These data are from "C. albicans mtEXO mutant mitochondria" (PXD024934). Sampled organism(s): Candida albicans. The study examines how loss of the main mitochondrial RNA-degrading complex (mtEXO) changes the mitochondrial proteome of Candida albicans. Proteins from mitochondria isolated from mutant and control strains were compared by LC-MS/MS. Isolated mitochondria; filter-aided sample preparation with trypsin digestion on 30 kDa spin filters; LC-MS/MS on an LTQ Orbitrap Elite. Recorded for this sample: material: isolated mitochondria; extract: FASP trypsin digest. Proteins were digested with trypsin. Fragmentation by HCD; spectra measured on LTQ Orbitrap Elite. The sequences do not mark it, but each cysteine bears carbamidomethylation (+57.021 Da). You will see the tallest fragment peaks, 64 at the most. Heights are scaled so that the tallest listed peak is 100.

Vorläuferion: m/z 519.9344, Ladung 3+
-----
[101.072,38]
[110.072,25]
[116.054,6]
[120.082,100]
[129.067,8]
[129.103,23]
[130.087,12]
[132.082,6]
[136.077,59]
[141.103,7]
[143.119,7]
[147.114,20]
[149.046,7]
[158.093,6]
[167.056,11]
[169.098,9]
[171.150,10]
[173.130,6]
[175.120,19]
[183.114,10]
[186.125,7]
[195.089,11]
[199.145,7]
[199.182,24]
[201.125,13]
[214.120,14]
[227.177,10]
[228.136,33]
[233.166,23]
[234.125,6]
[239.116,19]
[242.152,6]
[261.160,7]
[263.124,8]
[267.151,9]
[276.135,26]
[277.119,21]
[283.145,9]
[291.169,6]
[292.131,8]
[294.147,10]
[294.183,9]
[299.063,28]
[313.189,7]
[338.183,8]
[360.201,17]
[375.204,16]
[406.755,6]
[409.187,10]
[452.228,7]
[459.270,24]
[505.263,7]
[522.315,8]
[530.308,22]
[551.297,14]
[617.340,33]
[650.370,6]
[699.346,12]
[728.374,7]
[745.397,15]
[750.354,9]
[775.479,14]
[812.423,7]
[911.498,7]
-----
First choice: LNFFYQQSAVNAR (confidence 99%)
Elemental formula: C71H104N20O20
Calculated monoisotopic mass: 1556.7736 Da
Protein match: Mitochondrial outer membrane protein porin (POR1, P83781)
Taxon: Candida albicans
Order not shown by the fragments: L1-N2, F4-Q6, N11-A12
Explained peaks:
imm(F): 120.082
imm(Y): 136.077
imm(Q): 101.072
y6: 617.340
b2: 228.136
y4: 459.270
y5: 530.308
y1: 175.120
y3: 360.201
b3: 375.204
y7: 745.397
int(NFF): 409.187
y7-NH3: 728.374
y1-NH3: 158.093